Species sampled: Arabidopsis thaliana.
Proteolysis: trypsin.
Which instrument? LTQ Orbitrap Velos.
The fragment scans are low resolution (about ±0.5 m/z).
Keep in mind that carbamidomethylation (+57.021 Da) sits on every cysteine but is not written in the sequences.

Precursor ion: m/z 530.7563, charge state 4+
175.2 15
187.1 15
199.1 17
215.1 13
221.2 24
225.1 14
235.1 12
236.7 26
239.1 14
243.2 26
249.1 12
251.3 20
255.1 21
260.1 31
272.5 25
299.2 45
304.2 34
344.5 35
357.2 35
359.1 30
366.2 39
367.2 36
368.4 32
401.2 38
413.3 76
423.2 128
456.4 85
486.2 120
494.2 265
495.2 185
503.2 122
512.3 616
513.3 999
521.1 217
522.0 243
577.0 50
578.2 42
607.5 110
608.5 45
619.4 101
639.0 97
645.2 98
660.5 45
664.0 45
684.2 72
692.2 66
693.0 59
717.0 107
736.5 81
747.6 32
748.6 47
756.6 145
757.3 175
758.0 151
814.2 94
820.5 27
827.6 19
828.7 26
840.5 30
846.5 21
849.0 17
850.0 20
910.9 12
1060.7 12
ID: ADLEMQIESLTEELAYLK with an aluminium ion in place of three protons (+23.958 Da); the site is not settled
Match confidence: 40%
Neutral mass: 2118.996 Da
Fragment assignments:
175.2 15 ?
187.1 15 ?
199.1 17 ?
215.1 13 ?
221.2 24 ?
225.1 14 ?
235.1 12 ?
236.7 26 ?
239.1 14 ?
243.2 26 y2-NH3
249.1 12 ?
251.3 20 ?
255.1 21 ?
260.1 31 y2
272.5 25 ?
299.2 45 ?
304.2 34 y5(2+)
344.5 35 ?
357.2 35 ?
359.1 30 ?
366.2 39 ?
367.2 36 ?
368.4 32 ?
401.2 38 ?
413.3 76 ?
423.2 128 y3
456.4 85 ?
486.2 120 ?
494.2 265 y4
495.2 185 ?
503.2 122 ?
512.3 616 b9-H2O(2+)
513.3 999 ?
521.1 217 b9(2+)
522.0 243 ?
577.0 50 ?
578.2 42 ?
607.5 110 y5
608.5 45 y5 isotope
619.4 101 b11-H2O(2+)
639.0 97 ?
645.2 98 ?
660.5 45 ?
664.0 45 ?
684.2 72 ?
692.2 66 ?
693.0 59 ?
717.0 107 y12(2+)
736.5 81 y6
747.6 32 ?
748.6 47 ?
756.6 145 ?
757.3 175 b13(2+)
758.0 151 ?
814.2 94 b14(2+)
820.5 27 ?
827.6 19 ?
828.7 26 ?
840.5 30 b15-H2O(2+)
846.5 21 y14(2+)
849.0 17 ?
850.0 20 ?
910.9 12 ?
1060.7 12 ?